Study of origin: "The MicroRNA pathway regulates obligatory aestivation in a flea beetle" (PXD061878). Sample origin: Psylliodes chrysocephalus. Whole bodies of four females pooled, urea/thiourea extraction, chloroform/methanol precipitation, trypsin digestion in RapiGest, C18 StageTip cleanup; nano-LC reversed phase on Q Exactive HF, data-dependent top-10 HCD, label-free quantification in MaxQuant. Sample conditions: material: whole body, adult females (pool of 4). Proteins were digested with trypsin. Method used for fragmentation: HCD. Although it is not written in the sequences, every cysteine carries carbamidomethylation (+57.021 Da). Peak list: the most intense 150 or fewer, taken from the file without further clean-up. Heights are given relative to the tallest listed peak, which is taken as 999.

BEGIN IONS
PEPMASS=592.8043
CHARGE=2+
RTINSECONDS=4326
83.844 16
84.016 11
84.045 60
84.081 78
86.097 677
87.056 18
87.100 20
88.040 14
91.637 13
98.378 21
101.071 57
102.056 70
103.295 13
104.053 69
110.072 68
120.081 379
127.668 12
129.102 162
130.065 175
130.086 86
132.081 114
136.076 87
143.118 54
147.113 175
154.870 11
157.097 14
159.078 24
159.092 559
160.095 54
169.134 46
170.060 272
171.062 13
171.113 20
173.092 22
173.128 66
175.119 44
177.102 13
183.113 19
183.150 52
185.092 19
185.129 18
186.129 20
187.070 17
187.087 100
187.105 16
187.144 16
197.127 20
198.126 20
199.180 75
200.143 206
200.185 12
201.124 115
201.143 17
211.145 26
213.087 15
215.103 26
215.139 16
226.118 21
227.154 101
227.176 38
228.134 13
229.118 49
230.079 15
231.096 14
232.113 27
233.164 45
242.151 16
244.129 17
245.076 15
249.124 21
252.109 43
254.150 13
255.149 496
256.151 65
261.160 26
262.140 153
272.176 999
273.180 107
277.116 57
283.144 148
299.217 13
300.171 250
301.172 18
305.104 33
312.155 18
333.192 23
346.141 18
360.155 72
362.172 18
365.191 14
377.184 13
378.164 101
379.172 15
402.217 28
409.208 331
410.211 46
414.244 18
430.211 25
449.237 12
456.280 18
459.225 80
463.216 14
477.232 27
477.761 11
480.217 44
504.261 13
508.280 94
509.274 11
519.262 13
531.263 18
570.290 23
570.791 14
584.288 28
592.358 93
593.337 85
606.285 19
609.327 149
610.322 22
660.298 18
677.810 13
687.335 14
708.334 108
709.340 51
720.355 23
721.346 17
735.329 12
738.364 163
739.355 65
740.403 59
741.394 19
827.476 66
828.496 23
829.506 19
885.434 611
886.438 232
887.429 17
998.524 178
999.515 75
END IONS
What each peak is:
y1+ 147.113
y2+ 262.140
y3+ 409.208
y4+ 508.280
y5+ 609.327
y6+ 738.364
y7+ 885.434
y8+ 998.524
b2+ 300.171
y1-H2O+ 129.102
y1-NH3+ 130.086
y2-H2O+ 244.129
y6-H2O+ 720.355
y6-NH3+ 721.346
a2+ 272.176
p-NH3++ 584.288
internal-TV-CO 173.128
internal-TV-H2O 183.113
internal-TV 201.124
internal-ET-H2O 213.087
internal-ET 231.096
internal-LF-CO 233.164
internal-FE-CO 249.124
internal-LF 261.160
internal-FE 277.116
internal-FET-H2O 360.155
internal-VFD 362.172
internal-FET 378.164
internal-TVFD 463.216
internal-FETV 477.232
imm. E-H2O 84.045
imm. K-NH3 84.081
imm. L/I 86.097
imm. D 88.040
imm. E 102.056
imm. F 120.081
imm. W 159.092
imm. L/I isotope 87.100
imm. W isotope 160.095
a2+ isotope 273.180
b2+ isotope 301.172
y3+ isotope 410.211
y7+ isotope 886.438
Leading candidate: WLFETVFDK
Posterior probability: 0.99
Not ruled out: nothing close
PTMs: none; Precursor mass error: +2.3 ppm; Explained intensity: 60%; Backbone bonds with an ion: 8 of 8; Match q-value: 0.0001; Protein: Sphingomyelin phosphodiesterase (PSYICH_LOCUS5719, A0A9P0GCY2); Position in protein: 317-325; Organism: Psylliodes chrysocephalus; Observed mass: 1183.594 Da